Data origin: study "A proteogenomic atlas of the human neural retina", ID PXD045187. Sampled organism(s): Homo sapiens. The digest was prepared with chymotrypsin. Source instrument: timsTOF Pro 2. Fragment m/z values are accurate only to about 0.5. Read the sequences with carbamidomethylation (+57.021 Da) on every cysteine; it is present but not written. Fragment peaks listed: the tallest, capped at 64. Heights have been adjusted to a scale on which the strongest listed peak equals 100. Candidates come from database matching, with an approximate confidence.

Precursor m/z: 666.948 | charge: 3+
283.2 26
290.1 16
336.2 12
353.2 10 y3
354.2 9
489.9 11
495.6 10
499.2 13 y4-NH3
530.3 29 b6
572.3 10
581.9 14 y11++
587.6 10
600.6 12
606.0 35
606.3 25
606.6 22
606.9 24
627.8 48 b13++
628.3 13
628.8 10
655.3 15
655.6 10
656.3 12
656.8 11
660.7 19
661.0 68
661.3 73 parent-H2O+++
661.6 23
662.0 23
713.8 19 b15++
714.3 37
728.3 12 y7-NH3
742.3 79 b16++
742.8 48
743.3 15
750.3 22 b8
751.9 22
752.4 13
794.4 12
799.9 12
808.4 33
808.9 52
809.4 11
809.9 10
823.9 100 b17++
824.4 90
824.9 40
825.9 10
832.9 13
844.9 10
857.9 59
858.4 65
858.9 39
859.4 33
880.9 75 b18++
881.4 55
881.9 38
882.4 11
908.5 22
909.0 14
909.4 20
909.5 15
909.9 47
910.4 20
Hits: {"RGGSDGYGSGRGFGDGYNGY": "99%"}
Modifications: none
Formula: C84H115N27O31
Calculated mass: 1997.8252 Da
Bond coverage: 8 of 19
Protein match: Heterogeneous nuclear ribonucleoproteins A2/B1 (HNRNPA2B1, P22626)
Protein positions: 228-247
Precursor neutral mass: 1997.822 Da
Stretches of unproven order: R1-G6, Y7-G8, G10-F13, G14-D15, G19-Y20